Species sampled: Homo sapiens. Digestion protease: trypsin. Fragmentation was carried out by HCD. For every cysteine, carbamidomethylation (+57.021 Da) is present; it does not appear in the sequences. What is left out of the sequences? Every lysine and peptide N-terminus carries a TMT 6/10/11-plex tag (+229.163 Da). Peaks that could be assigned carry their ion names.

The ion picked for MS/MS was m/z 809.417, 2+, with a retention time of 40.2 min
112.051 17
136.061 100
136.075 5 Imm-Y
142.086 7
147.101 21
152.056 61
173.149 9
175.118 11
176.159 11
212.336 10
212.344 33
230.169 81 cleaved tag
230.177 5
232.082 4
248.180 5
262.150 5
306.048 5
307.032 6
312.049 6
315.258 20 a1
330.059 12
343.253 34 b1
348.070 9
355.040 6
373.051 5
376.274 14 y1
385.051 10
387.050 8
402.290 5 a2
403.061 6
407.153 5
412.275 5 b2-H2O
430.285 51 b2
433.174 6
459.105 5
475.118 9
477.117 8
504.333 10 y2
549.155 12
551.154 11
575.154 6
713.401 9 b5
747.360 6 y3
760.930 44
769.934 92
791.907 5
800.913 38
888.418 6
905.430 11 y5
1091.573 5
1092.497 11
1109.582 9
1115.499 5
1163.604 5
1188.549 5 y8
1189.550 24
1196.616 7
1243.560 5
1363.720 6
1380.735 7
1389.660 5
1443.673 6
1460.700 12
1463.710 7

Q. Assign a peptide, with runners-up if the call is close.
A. LSPGESAY(ph)QK - 0.99